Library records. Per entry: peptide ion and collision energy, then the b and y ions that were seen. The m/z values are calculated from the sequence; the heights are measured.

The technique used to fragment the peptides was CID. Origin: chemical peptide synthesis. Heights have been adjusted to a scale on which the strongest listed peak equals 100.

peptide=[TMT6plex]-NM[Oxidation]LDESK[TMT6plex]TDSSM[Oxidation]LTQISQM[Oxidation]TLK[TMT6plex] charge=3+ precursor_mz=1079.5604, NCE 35
376.276,29 y(1);
590.407,14 y(3);
719.360,43 b(4);
754.887,100 b(9)²⁺;
848.402,14 b(5);
915.437,14 b(12)²⁺;
952.534,57 y(6);
971.979,14 b(13)²⁺;
972.995,29 y(15)²⁺;
1022.503,29 b(14)²⁺;
1065.618,14 y(7);
1086.532,14 b(15)²⁺;
1143.074,43 b(16)²⁺;
1186.590,14 b(17)²⁺;
1193.676,14 y(8);
1195.140,14 y(17)²⁺;
1250.619,29 b(18)²⁺;
1259.661,57 y(18)²⁺;
1292.692,14 b(7);
1294.724,14 y(9);
1324.137,14 b(19)²⁺;
1431.203,14 b(21)²⁺;
1508.767,29 b(9);
1728.907,43 y(13)

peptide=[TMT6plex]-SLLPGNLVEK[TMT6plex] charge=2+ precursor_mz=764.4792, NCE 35
317.202,10 b(1);
376.276,11 y(1);
430.286,33 b(2);
493.298,2 y(7)²⁺;
505.318,9 y(2);
543.370,71 b(3);
549.840,2 y(8)²⁺;
604.387,6 y(3);
697.445,2 b(5);
717.471,4 y(4);
811.488,4 b(6);
831.514,3 y(5);
888.535,4 y(6);
924.572,5 b(7);
985.588,100 y(7);
1023.640,5 b(8);
1098.672,10 y(8);
1152.683,7 b(9);
1211.756,4 y(9)

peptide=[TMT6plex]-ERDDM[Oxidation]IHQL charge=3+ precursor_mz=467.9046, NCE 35
260.160,4 y(2);
315.674,13 b(3)²⁺;
359.213,1 b(1);
373.188,29 b(4)²⁺;
397.219,2 y(3);
444.200,2 y(7)²⁺;
446.705,78 b(5)²⁺;
503.247,4 b(6)²⁺;
571.777,100 b(7)²⁺;
635.806,12 b(8)²⁺;
657.339,3 y(5);
772.366,3 y(6)

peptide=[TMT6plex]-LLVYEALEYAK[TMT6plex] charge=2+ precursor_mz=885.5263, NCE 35
343.254,43 b(1);
376.276,29 y(1);
447.313,29 y(2);
456.338,73 b(2);
555.407,75 b(3);
610.376,68 y(3);
718.470,36 b(4);
739.419,55 y(4);
847.513,66 b(5);
852.503,47 y(5);
918.550,55 b(6);
923.540,55 y(6);
1031.634,42 b(7);
1052.583,42 y(7);
1160.676,67 b(8);
1215.646,100 y(8);
1314.714,50 y(9);
1323.740,25 b(9);
1394.777,21 b(10);
1427.798,40 y(10)

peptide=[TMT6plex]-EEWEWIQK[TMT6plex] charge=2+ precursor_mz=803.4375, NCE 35
359.213,44 b(1);
376.276,53 y(1);
488.255,100 b(2);
504.334,83 y(2);
617.418,65 y(3);
674.335,67 b(3);
932.540,51 y(5);
989.457,91 b(5);
1102.541,67 b(6);
1118.620,74 y(6);
1230.599,47 b(7);
1247.662,40 y(7)

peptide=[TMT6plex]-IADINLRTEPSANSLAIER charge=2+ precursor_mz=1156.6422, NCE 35
414.291,1 b(2);
488.283,1 y(4);
529.318,13 b(3);
601.367,1 y(5);
642.402,2 b(4);
688.399,2 y(6);
755.925,2 b(12)²⁺;
756.445,4 b(5);
778.923,1 y(14)²⁺;
802.442,3 y(7);
812.946,3 b(13)²⁺;
835.945,2 y(15)²⁺;
856.462,2 b(14)²⁺;
869.529,3 b(6);
873.479,2 y(8);
892.487,100 y(16)²⁺;
913.004,6 b(15)²⁺;
948.523,13 b(16)²⁺;
950.000,4 y(17)²⁺;
960.511,2 y(9);
985.519,5 y(18)²⁺;
1005.065,4 b(17)²⁺;
1025.630,6 b(7);
1057.564,45 y(10);
1069.586,19 b(18)²⁺;
1126.678,40 b(8);
1186.606,3 y(11);
1255.721,26 b(9);
1287.654,9 y(12);
1443.755,1 y(13);
1510.843,1 b(12);
1556.839,2 y(14);
1624.886,2 b(13);
1783.966,4 y(16);
1825.002,1 b(15)

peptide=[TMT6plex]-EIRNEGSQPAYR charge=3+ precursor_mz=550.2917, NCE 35
175.119,12 y(1);
253.640,3 y(4)²⁺;
314.703,17 b(3)²⁺;
338.182,4 y(2);
359.213,29 b(1);
371.724,9 b(4)²⁺;
409.219,4 y(3);
436.245,48 b(5)²⁺;
454.217,1 y(8)²⁺;
464.756,6 b(6)²⁺;
472.297,10 b(2);
506.272,57 y(4);
508.272,8 b(7)²⁺;
511.239,3 y(9)²⁺;
572.301,65 b(8)²⁺;
589.289,4 y(10)²⁺;
620.828,17 b(9)²⁺;
628.398,4 b(3);
634.331,9 y(5);
645.831,97 y(11)²⁺;
656.346,100 b(10)²⁺;
721.363,9 y(6);
737.878,50 b(11)²⁺;
778.384,33 y(7);
871.484,1 b(5);
907.427,5 y(8);
1021.470,7 y(9);
1143.596,3 b(8)

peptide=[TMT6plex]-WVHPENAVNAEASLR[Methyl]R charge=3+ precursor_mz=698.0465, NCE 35
229.664,2 y(3)²⁺;
273.180,2 y(4)²⁺;
308.698,21 y(5)²⁺;
326.692,7 b(3)²⁺;
345.236,4 y(2);
373.219,3 y(6)²⁺;
375.218,4 b(4)²⁺;
408.738,14 y(7)²⁺;
416.250,40 b(1);
439.740,13 b(5)²⁺;
458.320,4 y(3);
465.759,7 y(8)²⁺;
496.761,30 b(6)²⁺;
515.318,52 b(2);
532.280,51 b(7)²⁺;
545.352,4 y(4);
550.812,5 y(10)²⁺;
581.814,23 b(8)²⁺;
607.834,26 y(11)²⁺;
616.389,15 y(5);
638.835,24 b(9)²⁺;
652.377,100 b(3);
672.355,15 y(12)²⁺;
674.354,27 b(10)²⁺;
720.881,78 y(13)²⁺;
738.875,14 b(11)²⁺;
745.432,5 y(6);
749.430,3 b(4);
774.394,16 b(12)²⁺;
789.411,61 y(14)²⁺;
816.469,8 y(7);
817.910,7 b(13)²⁺;
838.945,84 y(15)²⁺;
874.452,9 b(14)²⁺;
878.472,39 b(5);
930.512,10 y(8);
959.510,71 b(15)²⁺;
992.515,4 b(6);
1029.580,3 y(9);
1063.552,4 b(7);
1100.617,3 y(10);
1162.621,4 b(8);
1214.660,3 y(11);
1276.664,3 b(9);
1347.701,1 b(10);
1440.755,2 y(13);
1476.743,8 b(11)

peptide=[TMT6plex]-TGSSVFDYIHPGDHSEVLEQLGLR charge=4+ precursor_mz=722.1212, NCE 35
288.203,2 y(2);
345.224,17 y(3);
414.751,2 y(7)²⁺;
458.309,10 y(4);
464.285,2 y(8)²⁺;
475.271,2 b(3);
484.920,1 y(13)³⁺;
517.271,1 y(14)³⁺;
562.303,9 b(4);
572.322,7 y(10)²⁺;
581.616,8 b(14)³⁺;
586.367,25 y(5);
610.627,20 b(15)³⁺;
640.852,4 y(11)²⁺;
653.641,100 b(16)³⁺;
655.006,28 y(17)³⁺;
661.372,26 b(5);
668.840,34 b(10)²⁺;
686.664,94 b(17)³⁺;
693.348,8 y(18)³⁺;
698.365,10 y(12)²⁺;
717.367,1 b(11)²⁺;
726.876,2 y(13)²⁺;
742.371,8 y(19)³⁺;
745.878,2 b(12)²⁺;
767.373,45 b(19)³⁺;
775.402,63 y(14)²⁺;
803.391,15 b(13)²⁺;
804.405,10 y(21)³⁺;
808.440,5 b(6);
810.059,35 b(20)³⁺;
828.494,40 y(7);
833.415,4 y(22)³⁺;
843.932,33 y(15)²⁺;
847.753,13 b(21)³⁺;
852.422,2 y(23)³⁺;
866.761,7 b(22)³⁺;
871.920,21 b(14)²⁺;
900.474,17 y(16)²⁺;
904.455,4 b(23)³⁺;
915.436,3 b(15)²⁺;
923.467,28 b(7);
927.562,16 y(8);
979.958,11 b(16)²⁺;
982.005,10 y(17)²⁺;
1029.492,11 b(17)²⁺;
1039.519,15 y(18)²⁺;
1056.605,7 y(9);
1086.034,2 b(18)²⁺;
1086.531,16 b(8);
1113.053,8 y(19)²⁺;
1143.637,3 y(10);
1199.615,11 b(9);
1214.585,1 b(20)²⁺;
1280.696,1 y(11);
1452.744,2 y(13)

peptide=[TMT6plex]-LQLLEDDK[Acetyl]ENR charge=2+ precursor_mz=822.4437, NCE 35
289.162,15 y(2);
343.254,39 b(1);
352.172,1 y(5)²⁺;
418.204,1 y(3);
471.313,34 b(2);
474.207,6 y(7)²⁺;
530.749,4 y(8)²⁺;
584.397,32 b(3);
587.291,7 y(9)²⁺;
588.310,100 y(4);
651.320,10 y(10)²⁺;
678.366,3 b(9)²⁺;
697.481,23 b(4);
703.337,72 y(5);
735.388,7 b(10)²⁺;
826.524,13 b(5);
941.551,73 b(6);
947.406,19 y(7);
1056.578,73 b(7);
1060.491,36 y(8);
1173.575,28 y(9);
1226.683,13 b(8);
1301.633,29 y(10);
1355.726,19 b(9);
1469.769,20 b(10)